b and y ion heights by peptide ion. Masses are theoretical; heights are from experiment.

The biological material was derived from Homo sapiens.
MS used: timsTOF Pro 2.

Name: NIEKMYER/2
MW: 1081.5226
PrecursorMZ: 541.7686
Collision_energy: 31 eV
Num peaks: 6
304.162 100 y2
467.225 62 y3
598.265 86 y4
726.360 69 y5
855.403 87 y6
968.487 11 y7

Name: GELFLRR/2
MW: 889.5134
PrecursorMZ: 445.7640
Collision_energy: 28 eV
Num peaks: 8
300.155 56 b3
331.220 60 y2
444.304 57 y3
447.224 38 b4
560.308 26 b5
591.373 100 y4
704.457 38 y5
716.409 51 b6

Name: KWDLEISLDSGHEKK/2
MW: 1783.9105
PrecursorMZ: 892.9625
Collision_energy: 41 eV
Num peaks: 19
404.250 40 y3
430.208 51 b3
541.309 35 y4
543.293 62 b4
598.331 65 y5
672.335 76 b5
685.363 97 y6
785.419 68 b6
800.390 100 y7
872.451 42 b7
913.474 43 y8
985.535 51 b8
1000.506 57 y9
1100.562 36 b9
1113.590 85 y10
1242.632 24 y11
1244.616 44 b11
1355.717 9 y12
1470.743 39 y13

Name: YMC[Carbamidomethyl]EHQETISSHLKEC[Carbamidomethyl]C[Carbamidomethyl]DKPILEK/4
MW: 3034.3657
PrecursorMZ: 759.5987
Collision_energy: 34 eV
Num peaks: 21
364.239 34 y6++
389.239 44 y3
455.142 37 b3
540.200 92 b8++
599.376 100 y5
721.243 28 b5
727.471 52 y6
842.498 47 y7
849.302 7 b6
878.940 49 y14++
922.456 61 y15++
978.344 29 b7
978.998 51 y16++
1002.529 38 y8
1079.392 25 b8
1158.072 31 y19++
1162.559 54 y9
1192.476 28 b9
1219.006 22 b19++
1226.602 56 y20++
1291.602 23 y10

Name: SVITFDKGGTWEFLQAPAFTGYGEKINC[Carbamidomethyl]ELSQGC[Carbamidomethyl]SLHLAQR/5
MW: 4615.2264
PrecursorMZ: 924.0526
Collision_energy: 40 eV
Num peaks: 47
303.178 25 y2
312.682 40 y5++
374.215 40 y3
401.239 58 b4
412.741 34 y7++
487.299 43 y4
492.756 53 y8++
521.267 24 y9++
548.308 18 b5
624.358 100 y5
628.812 85 y11++
661.325 41 b12++
663.335 20 b6
685.354 25 y12++
734.859 43 b13++
737.442 32 y6
791.401 40 b14++
791.430 16 b7
824.474 16 y7
829.891 40 y14++
886.912 28 y15++
890.949 22 b16++
905.473 8 b9
939.475 33 b17++
984.504 18 y8
1006.520 41 b10
1007.501 30 y17++
1041.526 39 y9
1072.023 30 y18++
1100.534 27 y19++
1127.563 38 b21++
1169.584 20 y10
1182.065 33 y20++
1192.600 12 b11
1210.576 19 y21++
1237.605 40 b23++
1256.616 10 y11
1261.100 25 y22++
1321.642 31 b12
1334.634 23 y23++
1369.700 11 y12
1370.152 9 y24++
1418.679 34 y25++
1454.198 23 y26++
1468.711 12 b13
1498.743 15 y13
1581.795 4 b14

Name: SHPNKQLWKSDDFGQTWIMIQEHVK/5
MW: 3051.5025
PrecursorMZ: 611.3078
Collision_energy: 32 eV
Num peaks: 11
383.240 61 y3
512.283 58 y4
640.341 46 y5
692.347 50 b6
753.425 100 y6
792.384 89 b13++
805.432 43 b7
884.466 49 y7
884.924 67 b15++
991.511 28 b8
997.550 35 y8